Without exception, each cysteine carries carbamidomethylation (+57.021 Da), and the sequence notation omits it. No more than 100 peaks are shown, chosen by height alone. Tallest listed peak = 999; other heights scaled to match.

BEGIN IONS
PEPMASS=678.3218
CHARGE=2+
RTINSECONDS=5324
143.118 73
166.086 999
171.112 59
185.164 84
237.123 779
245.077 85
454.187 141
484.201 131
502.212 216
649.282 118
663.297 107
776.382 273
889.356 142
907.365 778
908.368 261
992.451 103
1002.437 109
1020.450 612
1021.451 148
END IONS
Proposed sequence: DEKEFEELVAF [99%]
Elemental formula: C62H90N12O22 | Precursor mass error: -0.2 ppm | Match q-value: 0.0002 | Protein: Titin (Ttn, A2ASS6) | Protein positions: 9523-9533 | Species: Mus musculus | Measured neutral mass: 1354.629 Da | Order not fixed by the main ion series: D1-E2, K3-E4
Peak identities: 143.118 -> internal VA-CO | 166.086 -> y1 | 171.112 -> internal VA | 237.123 -> y2 | 245.077 -> b2 | 454.187 -> b7(2+) | 484.201 -> b4-H2O | 502.212 -> b4 | 649.282 -> b5 | 889.356 -> b7-H2O | 907.365 -> b7 | 908.368 -> b7 iso1 | 992.451 -> a8 | 1002.437 -> b8-H2O | 1020.450 -> b8 | 1021.451 -> b8 iso1

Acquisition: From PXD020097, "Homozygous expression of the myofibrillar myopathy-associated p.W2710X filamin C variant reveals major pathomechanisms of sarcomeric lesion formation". Sample source (organism): Mus musculus. Laser microdissection of type I and II soleus fiber sarcoplasm; formic acid lysis, reduction/alkylation, tryptic digestion; ~200 ng peptides on UltiMate 3000 nano LC coupled to Q Exactive, label-free DDA; Mascot search, spectral counting. Conditions of this sample: material: soleus muscle fiber sarcoplasm, laser-microdissected; extract: tryptic digest. Proteolysis was carried out with trypsin. Acquired on Q Exactive.